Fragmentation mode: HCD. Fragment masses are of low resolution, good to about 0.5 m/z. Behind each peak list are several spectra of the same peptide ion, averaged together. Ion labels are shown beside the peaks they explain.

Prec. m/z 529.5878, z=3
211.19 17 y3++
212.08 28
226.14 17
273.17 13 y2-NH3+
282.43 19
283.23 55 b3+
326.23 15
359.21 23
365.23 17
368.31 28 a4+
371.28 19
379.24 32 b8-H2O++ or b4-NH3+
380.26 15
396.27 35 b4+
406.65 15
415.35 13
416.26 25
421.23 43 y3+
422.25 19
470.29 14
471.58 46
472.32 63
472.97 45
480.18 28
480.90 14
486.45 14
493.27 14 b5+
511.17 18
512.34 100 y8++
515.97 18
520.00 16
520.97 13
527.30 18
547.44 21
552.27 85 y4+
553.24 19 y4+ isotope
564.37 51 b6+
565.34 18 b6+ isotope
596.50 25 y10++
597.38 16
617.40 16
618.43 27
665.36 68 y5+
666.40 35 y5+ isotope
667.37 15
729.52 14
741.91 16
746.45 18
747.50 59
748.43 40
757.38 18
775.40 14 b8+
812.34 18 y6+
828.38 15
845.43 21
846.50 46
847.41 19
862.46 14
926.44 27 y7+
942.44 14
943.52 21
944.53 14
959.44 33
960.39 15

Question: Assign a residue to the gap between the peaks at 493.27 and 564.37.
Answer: Observed 71.10, residue mass 71.04, matched to alanine (A).

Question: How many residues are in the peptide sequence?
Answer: The peptide has 14 residues.

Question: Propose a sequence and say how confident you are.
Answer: GPQLPAPNM(+15.99)LMMDR [0.99]

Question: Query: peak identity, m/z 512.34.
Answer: The m/z 512.34 peak is y8++, meaning the last 8 residues (PNMLMMDR), charge 2+.

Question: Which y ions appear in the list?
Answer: y3, y4, y5, y6, y7, y8 and y10.

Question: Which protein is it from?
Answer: 3-hydroxydecanoyl-[acyl-carrier-protein] dehydratase (fabA, P0A6Q3), residues 26 to 39.

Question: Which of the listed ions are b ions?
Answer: b3, b4, b5, b6 and b8.